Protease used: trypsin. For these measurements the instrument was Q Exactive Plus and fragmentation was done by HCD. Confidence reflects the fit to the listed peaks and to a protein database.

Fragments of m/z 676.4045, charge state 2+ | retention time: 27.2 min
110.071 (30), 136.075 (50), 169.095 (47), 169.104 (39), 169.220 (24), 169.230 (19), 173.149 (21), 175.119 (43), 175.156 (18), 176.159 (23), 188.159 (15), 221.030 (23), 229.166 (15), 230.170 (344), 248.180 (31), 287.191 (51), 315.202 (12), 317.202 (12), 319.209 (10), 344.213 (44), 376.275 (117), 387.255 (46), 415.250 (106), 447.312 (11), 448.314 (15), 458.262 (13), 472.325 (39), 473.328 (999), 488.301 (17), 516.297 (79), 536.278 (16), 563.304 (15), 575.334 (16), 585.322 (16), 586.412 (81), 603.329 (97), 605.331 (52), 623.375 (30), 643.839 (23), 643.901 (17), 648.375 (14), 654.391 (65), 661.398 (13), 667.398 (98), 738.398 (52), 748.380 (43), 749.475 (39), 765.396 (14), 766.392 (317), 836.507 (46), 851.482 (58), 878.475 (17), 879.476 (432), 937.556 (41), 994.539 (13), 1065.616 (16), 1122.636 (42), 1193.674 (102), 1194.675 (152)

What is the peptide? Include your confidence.
[TMT6plex]-GGATSYIPK[TMT6plex] 99%

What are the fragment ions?
473.328 -> y2; 879.476 -> b7; 230.170 -> cleaved tag; 766.392 -> b6; 376.275 -> y1; 415.250 -> b3; 667.398 -> precursor-H2O++; 603.329 -> b5; 586.412 -> y3; 516.297 -> b4; 851.482 -> a7; 738.398 -> a6; 287.191 -> b1; 136.075 -> Imm-Y; 387.255 -> a3; 836.507 -> y5; 344.213 -> b2; 748.380 -> b6-H2O; 937.556 -> y6; 749.475 -> y4; 488.301 -> a4; 1065.616 -> y8; 575.334 -> a5; 585.322 -> b5-H2O

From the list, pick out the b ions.
b1, b2, b3, b4, b5, b6 and b7.

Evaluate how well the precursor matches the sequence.
The error is +2.3 ppm, given a calculated m/z of 676.4029.